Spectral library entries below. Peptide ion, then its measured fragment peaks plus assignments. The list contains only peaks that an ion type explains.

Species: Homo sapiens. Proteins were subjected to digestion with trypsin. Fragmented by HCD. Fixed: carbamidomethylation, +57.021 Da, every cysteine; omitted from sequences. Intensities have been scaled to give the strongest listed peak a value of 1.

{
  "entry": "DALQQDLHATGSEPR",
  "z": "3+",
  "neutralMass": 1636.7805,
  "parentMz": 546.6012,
  "mzs": [159.08,175.12,187.07,255.15,272.17,300.16,427.71,484.26,541.76,596.79,597.29,605.79,646.32,660.82,661.31,669.82,717.36,726.37,854.41,1082.52],
  "intensities": [0.68,0.24,0.54,0.10,1.00,0.14,0.18,0.08,0.09,0.24,0.26,0.20,0.50,0.33,0.52,0.08,0.58,0.12,0.38,0.11],
  "ion": ["a2","y1","b2","y2-NH3","y2","b3","y8++","y9++","y10++","y11-H2O++","y11-NH3++","y11++","y6","y12-H2O++","y12-NH3++","y12++","y7","y13++","y8","y10"]
}
Certainty: 99%